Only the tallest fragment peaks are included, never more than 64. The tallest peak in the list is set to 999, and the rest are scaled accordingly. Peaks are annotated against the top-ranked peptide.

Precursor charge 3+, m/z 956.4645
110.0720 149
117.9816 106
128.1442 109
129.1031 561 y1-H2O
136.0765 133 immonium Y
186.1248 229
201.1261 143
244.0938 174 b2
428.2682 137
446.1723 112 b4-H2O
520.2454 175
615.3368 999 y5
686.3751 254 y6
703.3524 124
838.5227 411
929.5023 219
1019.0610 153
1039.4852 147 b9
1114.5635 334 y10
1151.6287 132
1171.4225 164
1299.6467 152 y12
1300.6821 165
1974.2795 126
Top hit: ENYGYEVIAMVADLGQGEELAPLEEK
Confidence: tentative, 60%
Measured neutral mass: 2866.372 Da

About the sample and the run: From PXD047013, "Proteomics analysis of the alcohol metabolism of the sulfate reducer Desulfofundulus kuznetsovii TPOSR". The sample was taken from Desulfofundulus sp. TPOSR. Conditions of this sample: strain: TPOSR (DSM 110707); genome: GCF_011393055.1; material: cells; treatment: lactate (20 mM) as electron donor; time: mid-exponential phase. Cleavage enzyme: trypsin. Fragmentation: HCD; instrument: Orbitrap Exploris 480.